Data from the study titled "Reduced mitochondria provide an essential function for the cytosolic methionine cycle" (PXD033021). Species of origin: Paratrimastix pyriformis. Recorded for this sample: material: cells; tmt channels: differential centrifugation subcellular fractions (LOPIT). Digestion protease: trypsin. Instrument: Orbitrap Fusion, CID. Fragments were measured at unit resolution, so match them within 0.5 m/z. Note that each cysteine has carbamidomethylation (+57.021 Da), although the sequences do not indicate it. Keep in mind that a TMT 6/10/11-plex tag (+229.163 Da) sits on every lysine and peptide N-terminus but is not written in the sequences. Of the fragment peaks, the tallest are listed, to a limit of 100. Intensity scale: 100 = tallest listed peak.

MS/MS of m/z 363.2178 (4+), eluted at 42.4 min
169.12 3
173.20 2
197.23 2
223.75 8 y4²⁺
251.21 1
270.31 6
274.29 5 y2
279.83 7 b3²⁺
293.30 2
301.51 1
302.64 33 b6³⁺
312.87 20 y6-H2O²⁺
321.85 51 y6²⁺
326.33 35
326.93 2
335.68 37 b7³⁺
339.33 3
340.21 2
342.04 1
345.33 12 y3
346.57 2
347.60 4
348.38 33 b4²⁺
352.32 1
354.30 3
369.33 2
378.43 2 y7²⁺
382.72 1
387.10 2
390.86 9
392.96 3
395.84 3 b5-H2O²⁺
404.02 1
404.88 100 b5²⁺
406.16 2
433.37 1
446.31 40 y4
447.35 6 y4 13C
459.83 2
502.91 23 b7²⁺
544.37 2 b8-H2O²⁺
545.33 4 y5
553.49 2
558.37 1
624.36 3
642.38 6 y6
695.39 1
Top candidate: RGDHIPVTAVR
Estimated confidence: very strong
Matched intensity: 79%